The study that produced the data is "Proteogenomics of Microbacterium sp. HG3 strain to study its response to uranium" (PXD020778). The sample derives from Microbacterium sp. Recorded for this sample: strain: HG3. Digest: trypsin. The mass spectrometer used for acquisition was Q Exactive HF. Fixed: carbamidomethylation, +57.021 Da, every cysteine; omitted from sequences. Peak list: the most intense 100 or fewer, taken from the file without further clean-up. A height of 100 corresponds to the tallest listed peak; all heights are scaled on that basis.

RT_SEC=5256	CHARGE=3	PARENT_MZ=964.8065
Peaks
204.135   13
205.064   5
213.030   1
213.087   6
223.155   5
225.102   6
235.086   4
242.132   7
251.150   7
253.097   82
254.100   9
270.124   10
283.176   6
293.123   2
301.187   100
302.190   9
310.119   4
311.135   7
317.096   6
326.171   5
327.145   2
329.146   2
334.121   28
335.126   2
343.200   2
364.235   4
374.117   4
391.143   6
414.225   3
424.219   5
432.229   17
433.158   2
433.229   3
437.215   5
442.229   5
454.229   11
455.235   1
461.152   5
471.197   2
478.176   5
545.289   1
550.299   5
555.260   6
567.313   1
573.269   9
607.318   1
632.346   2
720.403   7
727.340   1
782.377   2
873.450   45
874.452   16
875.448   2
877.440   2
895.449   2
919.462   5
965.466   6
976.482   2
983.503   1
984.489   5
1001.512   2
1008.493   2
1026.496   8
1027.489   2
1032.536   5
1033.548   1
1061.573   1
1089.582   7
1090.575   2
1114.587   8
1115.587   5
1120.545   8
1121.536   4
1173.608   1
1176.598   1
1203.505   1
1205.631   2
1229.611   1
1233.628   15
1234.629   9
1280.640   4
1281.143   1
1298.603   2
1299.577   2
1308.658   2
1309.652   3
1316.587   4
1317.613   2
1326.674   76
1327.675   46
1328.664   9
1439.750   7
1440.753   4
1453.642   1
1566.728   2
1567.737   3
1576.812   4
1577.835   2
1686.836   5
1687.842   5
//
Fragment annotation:
204.135 y2
301.187 y3
432.229 y4
632.346 y6
873.450 y9
1001.512 y10
1114.587 y11
1229.611 y12
1326.674 y13
1439.750 y14
1576.812 y15
334.121 b2
391.143 b3
478.176 b4
1203.505 b12
1316.587 b13
1453.642 b14
727.340 b14^2+
1566.728 b15
283.176 y3-18
983.503 y10-18
984.489 y10-17
1308.658 y13-18
1309.652 y13-17
270.124 b2-64
327.145 b3-64
471.197 b5-64
1298.603 b13-18
1299.577 b13-17
205.064 internal M(+15.99)G
213.087 internal PD
223.155 internal LH-28
251.150 internal LH
326.171 internal IPD
329.146 internal PGSS
364.235 internal LHI
437.215 internal GELH
442.229 internal PGSSI
454.229 internal PDLQ
573.269 internal PGSSIM
302.190 y3 M+1
335.126 b2 M+1
433.229 y4 M+1
455.235 internal PDLQ M+1
874.452 y9 M+1
875.448 y9 M+2
1115.587 y11 M+1
1327.675 y13 M+1
1440.753 y14 M+1
1567.737 b15 M+1
Likeliest peptide: WM(+15.99)GSGPNTGLGELHIPDLQPGSSIMPGK (almost certain)
Formula: C126H198N34O40S2; Monoisotopic mass: 2891.3946 Da; Matched intensity: 64%; Backbone bonds with an ion: 15 of 27; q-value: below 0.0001; Order taken from the database: W1-M2, G5-E12, P20-S22, S23-I24, G27-K28